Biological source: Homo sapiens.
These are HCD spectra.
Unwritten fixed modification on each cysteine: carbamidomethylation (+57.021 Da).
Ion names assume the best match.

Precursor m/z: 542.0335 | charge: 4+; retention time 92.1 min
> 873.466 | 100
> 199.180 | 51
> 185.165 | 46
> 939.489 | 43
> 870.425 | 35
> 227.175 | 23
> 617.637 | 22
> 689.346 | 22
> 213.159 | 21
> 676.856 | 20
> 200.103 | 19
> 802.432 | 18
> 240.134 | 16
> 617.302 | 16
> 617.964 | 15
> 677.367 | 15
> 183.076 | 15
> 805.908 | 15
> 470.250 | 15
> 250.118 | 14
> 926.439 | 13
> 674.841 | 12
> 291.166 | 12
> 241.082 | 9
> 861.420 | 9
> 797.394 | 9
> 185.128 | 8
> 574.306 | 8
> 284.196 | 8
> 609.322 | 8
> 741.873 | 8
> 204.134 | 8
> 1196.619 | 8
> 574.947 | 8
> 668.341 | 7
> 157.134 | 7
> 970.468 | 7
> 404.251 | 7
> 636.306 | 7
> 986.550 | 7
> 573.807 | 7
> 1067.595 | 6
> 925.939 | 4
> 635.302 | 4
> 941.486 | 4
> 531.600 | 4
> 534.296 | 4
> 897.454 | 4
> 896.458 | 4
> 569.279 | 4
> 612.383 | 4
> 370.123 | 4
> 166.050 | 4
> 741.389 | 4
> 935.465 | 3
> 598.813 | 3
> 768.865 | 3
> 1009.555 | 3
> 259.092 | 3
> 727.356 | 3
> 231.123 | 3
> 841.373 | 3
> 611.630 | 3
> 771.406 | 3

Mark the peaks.
  204.134 y2 +GK
  291.166 y3 +S
  404.251 y4 +L
  771.406 y7 +ETH
  939.489 y9 +PA
  470.250 y9++
  1067.595 y10 +K
  534.296 y10++
  1196.619 y11 +E
  598.813 y11++
  676.856 y13++ +GV
  741.389 y14++ +E
  805.908 y15++ +E
  227.175 b2 +IL
  870.425 b8
  668.341 y13-NH3++
  797.394 y15-NH3++
  861.420 y16-H2O++
  925.939 y17-NH3++
  689.346 b13-NH3++
  199.180 a2

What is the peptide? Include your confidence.
ILAQEEEGVEKPAETHLSGK
Confidence: 99%

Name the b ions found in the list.
b2 and b8.